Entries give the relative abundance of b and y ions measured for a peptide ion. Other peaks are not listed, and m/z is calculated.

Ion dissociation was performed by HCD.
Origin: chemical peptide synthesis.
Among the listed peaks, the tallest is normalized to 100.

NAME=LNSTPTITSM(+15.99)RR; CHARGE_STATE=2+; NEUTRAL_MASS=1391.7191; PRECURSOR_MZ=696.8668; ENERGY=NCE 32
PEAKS
175.119, int 86 "y1"
228.134, int 100 "b2"
315.166, int 43 "b3"
489.263, int 57 "y8++"
539.787, int 14 "y9++"
583.303, int 29 "y10++"
640.325, int 29 "y11++"
666.335, int 14 "y5"
977.520, int 43 "y8"

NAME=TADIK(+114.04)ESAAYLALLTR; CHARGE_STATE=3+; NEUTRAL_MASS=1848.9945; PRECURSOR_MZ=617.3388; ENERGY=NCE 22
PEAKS
173.092, int 14 "b2"
175.119, int 5 "y1"
251.671, int 1 "y4++"
276.167, int 20 "y2"
287.190, int 2 "y5++"
288.119, int 10 "b3"
343.732, int 9 "y6++"
389.251, int 35 "y3"
401.203, int 9 "b4"
425.263, int 10 "y7++"
460.782, int 3 "y8++"
465.730, int 7 "b8++"
501.249, int 15 "b9++"
502.335, int 54 "y4"
573.372, int 100 "y5"
582.780, int 30 "b10++"
639.322, int 30 "b11++"
643.341, int 6 "b5"
674.841, int 30 "b12++"
686.456, int 41 "y6"
725.407, int 14 "y12++"
731.383, int 12 "b13++"
772.384, int 4 "b6"
781.949, int 5 "y13++"
787.925, int 7 "b14++"
838.449, int 2 "b15++"
839.462, int 25 "y14++"
849.519, int 20 "y7"
874.981, int 2 "y15++"
920.556, int 8 "y8"
930.453, int 5 "b8"
991.594, int 2 "y9"
1001.490, int 19 "b9"
1078.625, int 1 "y10"
1164.553, int 15 "b10"
1277.637, int 2 "b11"
1348.674, int 2 "b12"

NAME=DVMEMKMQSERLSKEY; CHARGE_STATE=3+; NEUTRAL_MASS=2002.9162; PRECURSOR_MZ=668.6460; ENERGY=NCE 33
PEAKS
182.081, int 52 "y1"
215.103, int 100 "b2"
311.124, int 4 "y2"
346.143, int 24 "b3"
398.222, int 2 "y6++"
439.219, int 10 "y3"
475.186, int 17 "b4"
506.259, int 2 "y8++"
526.251, int 5 "y4"
570.288, int 5 "y9++"
606.226, int 2 "b5"
635.808, int 13 "y10++"
639.335, int 2 "y5"
683.302, int 2 "b11++"
699.856, int 25 "y11++"
765.376, int 25 "y12++"
783.360, int 2 "b13++"
795.436, int 5 "y6"
829.897, int 20 "y13++"
847.407, int 7 "b14++"
865.362, int 2 "b7"
895.418, int 32 "y14++"
911.928, int 4 "b15++"
924.479, int 3 "y7"
1011.511, int 10 "y8"
1139.569, int 5 "y9"

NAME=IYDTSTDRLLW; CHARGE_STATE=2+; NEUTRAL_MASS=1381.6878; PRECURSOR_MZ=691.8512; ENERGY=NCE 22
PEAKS
205.097, int 76 "y1"
277.155, int 47 "b2"
318.181, int 26 "y2"
392.182, int 25 "b3"
431.265, int 3 "y3"
476.722, int 4 "b8++"
493.229, int 14 "b4"
533.264, int 33 "b9++"
553.777, int 1 "y9++"
580.261, int 4 "b5"
587.366, int 4 "y4"
589.806, int 40 "b10++"
635.309, int 10 "y10++"
681.309, int 1 "b6"
702.393, int 10 "y5"
796.336, int 2 "b7"
803.441, int 22 "y6"
890.473, int 30 "y7"
952.437, int 11 "b8"
991.521, int 32 "y8"
1065.521, int 50 "b9"
1106.548, int 100 "y9"
1178.605, int 96 "b10"
1269.611, int 17 "y10"

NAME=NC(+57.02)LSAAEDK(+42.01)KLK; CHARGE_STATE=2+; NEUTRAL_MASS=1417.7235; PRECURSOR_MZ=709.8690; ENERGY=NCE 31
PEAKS
147.113, int 6 "y1"
260.197, int 7 "y2"
275.081, int 72 "b2"
388.165, int 30 "b3"
388.292, int 5 "y3"
558.397, int 8 "y4"
652.848, int 8 "y11++"
673.424, int 8 "y5"
802.467, int 19 "y6"
873.504, int 35 "y7"
944.541, int 39 "y8"
1031.573, int 100 "y9"
1144.657, int 47 "y10"

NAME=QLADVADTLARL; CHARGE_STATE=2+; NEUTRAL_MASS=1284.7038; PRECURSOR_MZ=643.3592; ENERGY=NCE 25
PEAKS
242.150, int 42 "b2"
313.187, int 16 "b3"
428.214, int 13 "b4"
527.282, int 29 "b5"
573.372, int 25 "y5"
598.320, int 5 "b6"
688.399, int 51 "y6"
713.346, int 4 "b7"
759.436, int 100 "y7"
858.504, int 24 "y8"
973.531, int 29 "y9"
1044.568, int 64 "y10"
1157.652, int 4 "y11"